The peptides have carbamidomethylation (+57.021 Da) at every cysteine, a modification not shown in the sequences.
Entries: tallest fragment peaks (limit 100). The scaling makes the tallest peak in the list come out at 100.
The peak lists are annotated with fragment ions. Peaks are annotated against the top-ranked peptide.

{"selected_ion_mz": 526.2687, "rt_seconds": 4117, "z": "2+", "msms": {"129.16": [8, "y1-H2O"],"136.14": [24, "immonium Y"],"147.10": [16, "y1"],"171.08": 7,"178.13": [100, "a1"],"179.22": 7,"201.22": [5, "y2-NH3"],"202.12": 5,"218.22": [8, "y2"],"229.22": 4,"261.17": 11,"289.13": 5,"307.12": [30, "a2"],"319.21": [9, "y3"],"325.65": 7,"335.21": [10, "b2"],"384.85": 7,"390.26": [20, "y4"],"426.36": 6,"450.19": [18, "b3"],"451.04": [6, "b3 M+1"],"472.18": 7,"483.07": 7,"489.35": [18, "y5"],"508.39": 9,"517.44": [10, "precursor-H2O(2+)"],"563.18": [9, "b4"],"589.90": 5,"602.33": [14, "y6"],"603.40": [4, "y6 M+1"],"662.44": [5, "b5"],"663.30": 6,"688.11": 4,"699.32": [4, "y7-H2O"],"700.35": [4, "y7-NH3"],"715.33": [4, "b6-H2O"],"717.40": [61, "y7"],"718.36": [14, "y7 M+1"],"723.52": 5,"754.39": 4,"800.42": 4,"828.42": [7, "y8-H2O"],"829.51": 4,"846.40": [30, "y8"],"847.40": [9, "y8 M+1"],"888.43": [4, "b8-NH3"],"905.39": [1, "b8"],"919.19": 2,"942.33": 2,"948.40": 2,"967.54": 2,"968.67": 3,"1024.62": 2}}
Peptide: (ac)-YEDLVATAK - 80%

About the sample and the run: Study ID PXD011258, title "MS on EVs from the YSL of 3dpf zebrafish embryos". Taxon: Danio rerio. Conditions of this sample: material: extracellular vesicles. Enzyme used for proteolysis: trypsin. The instrument was LTQ Orbitrap, and the fragmentation method was HCD. Low-resolution MS/MS; allow 0.5 m/z on fragment masses.